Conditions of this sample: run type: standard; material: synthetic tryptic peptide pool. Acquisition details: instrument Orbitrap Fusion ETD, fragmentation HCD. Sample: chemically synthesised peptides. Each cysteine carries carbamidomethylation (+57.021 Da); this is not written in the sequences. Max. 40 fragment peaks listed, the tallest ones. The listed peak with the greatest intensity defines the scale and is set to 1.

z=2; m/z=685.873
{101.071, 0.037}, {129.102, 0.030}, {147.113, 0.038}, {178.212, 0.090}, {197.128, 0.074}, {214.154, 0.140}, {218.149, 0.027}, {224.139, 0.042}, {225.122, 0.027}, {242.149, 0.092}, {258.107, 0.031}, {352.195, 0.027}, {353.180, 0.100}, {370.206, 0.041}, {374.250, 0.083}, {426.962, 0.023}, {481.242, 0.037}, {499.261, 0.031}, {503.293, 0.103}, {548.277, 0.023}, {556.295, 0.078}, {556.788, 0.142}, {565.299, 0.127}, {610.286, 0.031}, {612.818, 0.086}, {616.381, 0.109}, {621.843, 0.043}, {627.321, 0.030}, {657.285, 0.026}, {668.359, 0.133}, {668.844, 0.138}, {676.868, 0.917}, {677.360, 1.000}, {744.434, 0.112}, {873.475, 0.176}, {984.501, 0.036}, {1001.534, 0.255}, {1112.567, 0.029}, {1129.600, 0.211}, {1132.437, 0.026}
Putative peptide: QLQQEQLERAK, probability 0.99
Modifications: none
Molecular formula: C57H99N19O20
Calculated mass: 1369.7314 Da
Matched intensity: 88%
Bonds covered: 10 of 10
Measured neutral mass: 1369.731 Da
Residues whose order the peaks leave open: none
Explained peaks: 101.07 a1; 129.10 y1-H2O; 147.11 y1; 214.15 a2; 218.15 y2; 224.14 b2-H2O; 225.12 b2-NH3; 242.15 b2; 258.11 int. QE; 352.20 b3-H2O; 353.18 b3-NH3; 370.21 b3; 374.25 y3; 481.24 b4-NH3; 503.29 y4; 556.30 y9-H2O^2; 556.79 y9-NH3^2; 565.30 y9^2; 610.29 b5-NH3; 612.82 b10^2; 616.38 y5; 621.84 y10^2; 676.87 precursor-H2O^2; 677.36 precursor-NH3^2; 744.43 y6; 873.48 y7; 984.50 y8-NH3; 1001.53 y8; 1112.57 y9-NH3; 1129.60 y9